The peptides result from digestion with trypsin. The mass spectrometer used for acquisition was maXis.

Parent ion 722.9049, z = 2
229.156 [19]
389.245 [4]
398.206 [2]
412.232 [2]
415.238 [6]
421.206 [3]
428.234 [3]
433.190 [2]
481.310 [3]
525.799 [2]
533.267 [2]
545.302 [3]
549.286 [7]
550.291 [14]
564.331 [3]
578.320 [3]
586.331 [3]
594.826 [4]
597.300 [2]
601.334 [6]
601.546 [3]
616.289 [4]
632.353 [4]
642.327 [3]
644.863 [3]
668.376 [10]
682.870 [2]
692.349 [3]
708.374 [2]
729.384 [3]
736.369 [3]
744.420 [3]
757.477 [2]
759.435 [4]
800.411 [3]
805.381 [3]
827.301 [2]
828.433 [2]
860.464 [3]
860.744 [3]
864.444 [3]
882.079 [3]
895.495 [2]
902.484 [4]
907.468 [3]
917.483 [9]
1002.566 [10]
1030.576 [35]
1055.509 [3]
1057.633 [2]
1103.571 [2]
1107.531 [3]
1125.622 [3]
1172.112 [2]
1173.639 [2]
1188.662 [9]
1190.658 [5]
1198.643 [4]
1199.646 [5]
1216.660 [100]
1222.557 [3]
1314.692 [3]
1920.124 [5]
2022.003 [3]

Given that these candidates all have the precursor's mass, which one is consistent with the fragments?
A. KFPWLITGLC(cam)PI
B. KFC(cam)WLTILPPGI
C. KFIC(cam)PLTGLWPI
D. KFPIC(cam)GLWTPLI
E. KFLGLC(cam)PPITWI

C, that is, KFIC(cam)PLTGLWPI. Matched b and y ions per candidate: 2 for A, 0 for B, 8 for C, 1 for D and 0 for E.

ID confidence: high, 99%
Assigned peaks: y2 229.156; y3 415.238; b4 549.286; y6-H2O 668.376; b6 759.435; b7 860.464; b8 917.483; b9 1030.576; a10 1188.662; b10-H2O 1198.643; b10-NH3 1199.646; b10 1216.660